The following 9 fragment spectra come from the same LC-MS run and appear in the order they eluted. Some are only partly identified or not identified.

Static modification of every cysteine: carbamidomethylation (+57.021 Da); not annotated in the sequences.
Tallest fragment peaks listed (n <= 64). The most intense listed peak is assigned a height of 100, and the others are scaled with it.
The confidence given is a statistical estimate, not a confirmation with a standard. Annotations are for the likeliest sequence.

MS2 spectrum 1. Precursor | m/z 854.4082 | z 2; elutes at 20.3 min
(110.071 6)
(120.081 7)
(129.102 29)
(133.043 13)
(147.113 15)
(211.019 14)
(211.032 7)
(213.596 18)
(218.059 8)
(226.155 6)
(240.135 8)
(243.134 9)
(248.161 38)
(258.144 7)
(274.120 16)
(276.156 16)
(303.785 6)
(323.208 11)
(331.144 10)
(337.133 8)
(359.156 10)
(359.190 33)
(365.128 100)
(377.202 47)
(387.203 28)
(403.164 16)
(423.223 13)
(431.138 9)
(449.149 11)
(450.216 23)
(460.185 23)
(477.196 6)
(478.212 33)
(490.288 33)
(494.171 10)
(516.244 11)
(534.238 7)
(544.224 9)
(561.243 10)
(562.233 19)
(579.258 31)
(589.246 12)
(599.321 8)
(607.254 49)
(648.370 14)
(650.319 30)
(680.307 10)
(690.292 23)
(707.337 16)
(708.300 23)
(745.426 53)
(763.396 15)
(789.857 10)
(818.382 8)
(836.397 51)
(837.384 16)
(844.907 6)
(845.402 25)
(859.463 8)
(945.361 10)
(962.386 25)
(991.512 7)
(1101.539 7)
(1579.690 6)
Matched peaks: immonium F = 120.081; y1-H2O = 129.102; y1 = 147.113; y2-H2O = 258.144; y2 = 276.156; internal PPK = 323.208; b3 = 359.156; y3 = 423.223; b5 = 589.246; internal PPKFE = 599.321; y5 = 648.370; y6 = 745.426; y13^2 = 789.857; p-H2O^2 = 844.907; p-H2O^2 M+1 = 845.402; y7 = 859.463; b8-NH3 = 945.361; b8 = 962.386; y9-NH3 = 1101.539
Potential peptides:
1. KDDTEQMNPPKFEK isolated at M+1, 0.99
Molecular formula: C73H115N19O26S
Intensity explained: 24%
Order taken from the database: T4-E5, Q6-M7, P10-K11

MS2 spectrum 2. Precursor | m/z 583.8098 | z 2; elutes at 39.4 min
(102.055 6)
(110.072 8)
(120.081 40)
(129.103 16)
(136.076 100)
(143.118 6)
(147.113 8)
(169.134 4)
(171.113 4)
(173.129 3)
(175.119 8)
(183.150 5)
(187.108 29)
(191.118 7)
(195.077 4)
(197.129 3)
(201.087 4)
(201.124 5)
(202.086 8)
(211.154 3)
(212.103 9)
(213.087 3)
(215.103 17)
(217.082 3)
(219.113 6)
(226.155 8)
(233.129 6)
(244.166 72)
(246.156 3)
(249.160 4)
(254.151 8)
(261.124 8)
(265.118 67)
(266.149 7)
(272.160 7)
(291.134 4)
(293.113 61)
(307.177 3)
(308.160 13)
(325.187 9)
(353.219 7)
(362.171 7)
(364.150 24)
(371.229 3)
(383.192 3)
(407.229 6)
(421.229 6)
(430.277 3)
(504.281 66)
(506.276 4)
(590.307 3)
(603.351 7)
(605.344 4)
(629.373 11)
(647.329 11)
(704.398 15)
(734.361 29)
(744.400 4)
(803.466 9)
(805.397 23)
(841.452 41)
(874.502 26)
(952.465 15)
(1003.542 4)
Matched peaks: immonium E = 102.055; y1-H2O = 129.103; immonium Y = 136.076; internal AV-CO = 143.118; y1 = 147.113; internal VP-CO = 169.134; internal AV = 171.113; internal VT-CO = 173.129; internal VP = 197.129; internal EA = 201.087; internal VT = 201.124; y2-H2O = 226.155; internal PY-CO = 233.129; y2 = 244.166; internal AVT-H2O = 254.151; internal PY = 261.124; a2 = 265.118; internal AVT = 272.160; b2 = 293.113; b3 = 364.150; internal AVTV = 371.229; y3 = 407.229; y4 = 504.281; y5 = 603.351; y6 = 704.398; y7 = 803.466; y8 = 874.502; y9 = 1003.542
Potential peptides:
1. YEAVTVPYPK, 0.99
Molecular formula: C56H83N11O16
Intensity explained: 60%
Specificity: one end was not made by the enzyme
Order taken from the database: none

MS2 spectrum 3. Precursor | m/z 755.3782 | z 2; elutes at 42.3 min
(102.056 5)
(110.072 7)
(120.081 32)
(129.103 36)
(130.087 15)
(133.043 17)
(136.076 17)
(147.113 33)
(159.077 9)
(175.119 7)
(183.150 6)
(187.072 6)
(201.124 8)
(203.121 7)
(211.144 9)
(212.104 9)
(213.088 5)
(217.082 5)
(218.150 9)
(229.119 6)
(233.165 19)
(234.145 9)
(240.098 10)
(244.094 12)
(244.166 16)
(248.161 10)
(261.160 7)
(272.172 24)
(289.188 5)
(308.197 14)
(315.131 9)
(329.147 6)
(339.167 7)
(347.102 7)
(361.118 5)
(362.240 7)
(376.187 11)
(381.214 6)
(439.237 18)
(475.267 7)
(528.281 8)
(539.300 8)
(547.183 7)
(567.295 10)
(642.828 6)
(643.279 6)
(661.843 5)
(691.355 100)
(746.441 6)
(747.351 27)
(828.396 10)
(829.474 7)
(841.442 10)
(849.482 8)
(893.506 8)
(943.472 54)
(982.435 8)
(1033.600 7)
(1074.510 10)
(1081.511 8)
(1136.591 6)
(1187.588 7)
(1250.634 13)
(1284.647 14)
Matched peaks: immonium E = 102.056; immonium F = 120.081; y1-H2O = 129.103; y1-NH3 = 130.087; immonium C(cam) = 133.043; y1 = 147.113; a2 = 159.077; b2 = 187.072; b3 = 347.102; b5 = 547.183; y11^2 = 661.843; y7 = 849.482; y9 = 1033.600
Potential peptides:
1. DACEAINKFDVVK isolated at M+1, 0.85
2. something else, 0.15
Molecular formula: C65H105N17O22S
Intensity explained: 23%
Order taken from the database: D1-A2, N7-V12

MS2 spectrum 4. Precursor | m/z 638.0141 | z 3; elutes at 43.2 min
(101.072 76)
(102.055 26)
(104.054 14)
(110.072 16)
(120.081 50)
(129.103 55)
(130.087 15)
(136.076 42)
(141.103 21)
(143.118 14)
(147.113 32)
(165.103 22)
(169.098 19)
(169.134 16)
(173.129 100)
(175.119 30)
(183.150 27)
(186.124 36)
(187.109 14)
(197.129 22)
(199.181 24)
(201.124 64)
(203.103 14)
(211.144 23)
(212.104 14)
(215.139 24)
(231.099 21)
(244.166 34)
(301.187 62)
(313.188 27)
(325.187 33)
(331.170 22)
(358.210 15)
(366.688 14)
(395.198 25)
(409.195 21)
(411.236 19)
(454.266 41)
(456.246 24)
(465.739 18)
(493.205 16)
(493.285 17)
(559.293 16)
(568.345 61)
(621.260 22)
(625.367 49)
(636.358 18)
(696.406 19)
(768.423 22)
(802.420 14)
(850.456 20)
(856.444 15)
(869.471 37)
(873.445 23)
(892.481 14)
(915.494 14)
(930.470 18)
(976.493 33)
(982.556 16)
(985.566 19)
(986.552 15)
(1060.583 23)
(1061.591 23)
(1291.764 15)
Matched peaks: immonium E = 102.055; immonium H = 110.072; y1-H2O = 129.103; y1-NH3 = 130.087; a2 = 143.118; y1 = 147.113; y2 = 244.166; internal PLN = 325.187; y3 = 358.210; b8^2 = 409.195; y4-NH3 = 454.266; b9^2 = 465.739; internal PEEH = 493.205; y5 = 568.345; y12^2 = 625.367; y7 = 768.423; y8 = 869.471; b9 = 930.470; y9 = 982.556
Potential peptides:
1. VAPEEHPGLLTEAPLNPK, 0.75
2. something else, 0.25

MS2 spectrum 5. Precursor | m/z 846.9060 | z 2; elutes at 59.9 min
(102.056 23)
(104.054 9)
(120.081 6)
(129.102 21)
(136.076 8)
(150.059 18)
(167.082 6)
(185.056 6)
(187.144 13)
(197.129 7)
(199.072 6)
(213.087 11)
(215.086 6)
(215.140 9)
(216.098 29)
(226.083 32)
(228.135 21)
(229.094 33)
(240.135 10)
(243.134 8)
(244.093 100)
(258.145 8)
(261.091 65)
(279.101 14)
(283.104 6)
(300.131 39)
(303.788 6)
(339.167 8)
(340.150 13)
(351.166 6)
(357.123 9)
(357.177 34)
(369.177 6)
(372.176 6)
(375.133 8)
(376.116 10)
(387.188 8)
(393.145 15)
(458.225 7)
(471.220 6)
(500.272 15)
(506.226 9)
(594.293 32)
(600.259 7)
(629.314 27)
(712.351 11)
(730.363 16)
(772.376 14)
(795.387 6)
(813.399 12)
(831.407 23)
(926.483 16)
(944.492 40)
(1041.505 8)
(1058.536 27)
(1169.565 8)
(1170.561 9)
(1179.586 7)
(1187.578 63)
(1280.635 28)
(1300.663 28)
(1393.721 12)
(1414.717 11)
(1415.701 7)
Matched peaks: immonium E = 102.056; immonium M = 104.054; y1 = 150.059; internal TL-CO = 187.144; internal TL-H2O = 197.129; internal TL = 215.140; internal NE-CO = 216.098; internal NE-H2O = 226.083; internal LN = 228.135; b2-H2O = 240.135; internal EL = 243.134; internal NE = 244.093; b2 = 258.145; y2-H2O = 261.091; y2 = 279.101; internal LNE-H2O = 339.167; internal LNE = 357.177; b3-H2O = 369.177; internal EEL = 372.176; y3-H2O = 375.133; y3-NH3 = 376.116; b3 = 387.188; y3 = 393.145; internal TLNE = 458.225; internal NELN = 471.220; b4 = 500.272; y4 = 506.226; b10^2 = 594.293; b5 = 629.314; b6-H2O = 712.351; b6 = 730.363; b13^2 = 772.376; b7-H2O = 813.399; b7 = 831.407; b8-H2O = 926.483; b8 = 944.492; b9-NH3 = 1041.505; b9 = 1058.536; b10-H2O = 1169.565; b10-NH3 = 1170.561; b10 = 1187.578; b11 = 1300.663; b12 = 1414.717
Potential peptides:
1. KEELETTLNELNEM, 0.99
Molecular formula: C70H117N17O29S
Intensity explained: 77%
Specificity: one end was not made by the enzyme
Order taken from the database: K1-E2

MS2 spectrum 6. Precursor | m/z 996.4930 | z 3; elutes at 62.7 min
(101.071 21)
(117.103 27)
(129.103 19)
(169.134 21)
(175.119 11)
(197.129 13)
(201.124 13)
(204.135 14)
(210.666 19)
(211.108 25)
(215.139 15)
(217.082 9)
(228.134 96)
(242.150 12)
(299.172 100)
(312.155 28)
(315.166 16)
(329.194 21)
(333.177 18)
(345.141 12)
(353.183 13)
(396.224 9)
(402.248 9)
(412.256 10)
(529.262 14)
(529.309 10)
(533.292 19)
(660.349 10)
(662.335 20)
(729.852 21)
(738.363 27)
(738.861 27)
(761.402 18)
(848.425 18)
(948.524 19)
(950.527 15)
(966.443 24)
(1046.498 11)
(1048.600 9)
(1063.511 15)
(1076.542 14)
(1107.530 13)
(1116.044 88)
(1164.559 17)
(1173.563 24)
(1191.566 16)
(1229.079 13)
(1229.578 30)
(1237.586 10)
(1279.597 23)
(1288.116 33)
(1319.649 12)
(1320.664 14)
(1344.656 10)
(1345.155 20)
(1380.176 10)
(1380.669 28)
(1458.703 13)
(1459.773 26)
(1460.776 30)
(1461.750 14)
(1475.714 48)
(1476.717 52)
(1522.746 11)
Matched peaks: immonium Q = 101.071; y1-H2O = 129.103; internal LT-H2O = 197.129; internal TV = 201.124; y2 = 204.135; b2-NH3 = 211.108; internal LT = 215.139; internal SE = 217.082; b2 = 228.134; internal QI = 242.150; b3 = 299.172; y3-H2O = 315.166; y3 = 333.177; internal TQD = 345.141; b4 = 412.256; y5 = 533.292; y12^2 = 660.349; y6 = 662.335; y7 = 761.402; y10 = 1076.542; y20-NH3^2 = 1107.530; y20^2 = 1116.044; y21-H2O^2 = 1164.559; y21^2 = 1173.563; y11 = 1191.566; y22-NH3^2 = 1229.079; y22-NH3^2 M+1 = 1229.578; y22^2 = 1237.586; y23-NH3^2 = 1279.597; y23^2 = 1288.116; y24^2 = 1344.656; y24^2 M+1 = 1345.155; y25^2 = 1380.176; y25^2 M+1 = 1380.669
Potential peptides:
1. VQALTQDPNQIQEAMKDSEVVETVEGK isolated at M+1, 0.99
Molecular formula: C125H208N34O48S
Intensity explained: 58%
Order taken from the database: V1-Q2, P8-M15, S18-V20, T23-V24, G26-K27

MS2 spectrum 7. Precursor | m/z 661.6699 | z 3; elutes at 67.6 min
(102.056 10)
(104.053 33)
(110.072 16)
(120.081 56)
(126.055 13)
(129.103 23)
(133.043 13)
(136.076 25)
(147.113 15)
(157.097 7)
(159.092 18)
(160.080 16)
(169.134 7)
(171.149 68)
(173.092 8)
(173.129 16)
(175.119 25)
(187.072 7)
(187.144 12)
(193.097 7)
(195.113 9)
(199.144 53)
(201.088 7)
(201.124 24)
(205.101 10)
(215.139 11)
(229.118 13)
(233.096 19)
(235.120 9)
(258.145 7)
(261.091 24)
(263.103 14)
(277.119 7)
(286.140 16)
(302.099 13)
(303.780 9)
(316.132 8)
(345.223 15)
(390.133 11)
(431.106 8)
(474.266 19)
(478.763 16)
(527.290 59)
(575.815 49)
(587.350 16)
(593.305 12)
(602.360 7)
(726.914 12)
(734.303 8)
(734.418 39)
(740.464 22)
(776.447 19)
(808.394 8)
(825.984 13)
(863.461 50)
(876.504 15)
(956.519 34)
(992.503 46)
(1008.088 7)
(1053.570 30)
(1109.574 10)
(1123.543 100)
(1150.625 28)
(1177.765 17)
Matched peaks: immonium H = 110.072; immonium F = 120.081; y1-H2O = 129.103; y1 = 147.113; b2 = 263.103; internal DGL = 286.140; internal DAD = 302.099; b3-H2O = 316.132; y8^2 = 478.763; y9^2 = 527.290; y10^2 = 575.815; b7 = 734.303; y8 = 956.519; y9 = 1053.570; y10 = 1150.625
Potential peptides:
1. FDADDGLVPPPFDITHVK, 0.90
Molecular formula: C92H135N21O28
Intensity explained: 29%
Specificity: one end was not made by the enzyme
Order taken from the database: F1-D2, A3-L7, P11-V17

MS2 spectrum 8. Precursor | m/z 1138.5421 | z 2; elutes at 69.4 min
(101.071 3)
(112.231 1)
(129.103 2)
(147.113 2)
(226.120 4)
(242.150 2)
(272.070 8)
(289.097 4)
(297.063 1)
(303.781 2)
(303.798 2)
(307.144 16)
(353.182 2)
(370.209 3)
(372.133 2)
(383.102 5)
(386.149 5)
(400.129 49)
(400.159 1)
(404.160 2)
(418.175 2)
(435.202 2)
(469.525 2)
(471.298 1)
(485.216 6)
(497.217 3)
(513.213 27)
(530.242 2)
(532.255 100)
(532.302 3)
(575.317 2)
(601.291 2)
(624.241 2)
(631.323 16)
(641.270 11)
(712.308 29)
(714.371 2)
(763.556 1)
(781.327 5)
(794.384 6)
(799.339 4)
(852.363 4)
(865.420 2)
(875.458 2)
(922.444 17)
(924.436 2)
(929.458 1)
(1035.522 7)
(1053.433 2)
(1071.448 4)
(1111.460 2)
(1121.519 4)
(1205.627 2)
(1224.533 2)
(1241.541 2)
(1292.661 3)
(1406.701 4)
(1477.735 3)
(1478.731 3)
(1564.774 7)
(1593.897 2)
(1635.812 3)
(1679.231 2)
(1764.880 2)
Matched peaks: nothing assigned
Potential peptides: no reliable match

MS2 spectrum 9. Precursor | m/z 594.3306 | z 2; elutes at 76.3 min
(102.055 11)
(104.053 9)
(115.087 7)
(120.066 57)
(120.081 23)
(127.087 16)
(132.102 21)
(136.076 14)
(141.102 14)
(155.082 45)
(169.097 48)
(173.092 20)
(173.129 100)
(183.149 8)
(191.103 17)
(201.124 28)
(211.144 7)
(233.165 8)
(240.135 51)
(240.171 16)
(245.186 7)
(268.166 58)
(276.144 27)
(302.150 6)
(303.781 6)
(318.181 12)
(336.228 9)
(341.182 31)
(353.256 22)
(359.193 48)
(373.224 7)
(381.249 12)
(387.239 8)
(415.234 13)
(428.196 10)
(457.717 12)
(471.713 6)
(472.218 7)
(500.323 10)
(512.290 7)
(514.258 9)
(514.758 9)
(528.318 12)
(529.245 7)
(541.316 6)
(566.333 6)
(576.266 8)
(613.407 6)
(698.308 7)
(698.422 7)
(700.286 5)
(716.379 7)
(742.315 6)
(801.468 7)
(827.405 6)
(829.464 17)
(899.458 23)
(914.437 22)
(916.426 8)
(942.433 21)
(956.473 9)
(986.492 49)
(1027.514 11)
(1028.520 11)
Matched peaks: y1-H2O = 102.055; immonium M = 104.053; y1 = 120.066; immonium F = 120.081; a2 = 127.087; b2 = 155.082; y2-H2O = 173.092; y2 = 191.103; internal PAA = 240.135; a3 = 240.171; b3 = 268.166; internal FIG = 318.181; y4-H2O = 341.182; a4 = 353.256; y4 = 359.193; b4 = 381.249; y5-H2O = 472.218; a5 = 500.323; b5 = 528.318; y6-H2O = 529.245; b7 = 698.422; a8 = 801.468; b8 = 829.464
Potential peptides:
1. GPLIFIGMPAAT, 0.99
Molecular formula: C56H90N12O14S
Intensity explained: 46%
Specificity: one end was not made by the enzyme
Order taken from the database: G1-P2, I6-G7, P9-A10

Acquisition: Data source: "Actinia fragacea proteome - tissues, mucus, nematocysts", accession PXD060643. Species: Actinia fragacea. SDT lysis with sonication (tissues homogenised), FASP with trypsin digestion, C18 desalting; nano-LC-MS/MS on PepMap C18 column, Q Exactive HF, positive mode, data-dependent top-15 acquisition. The digesting enzyme was trypsin. Recorded with HCD fragmentation (instrument: Q Exactive HF).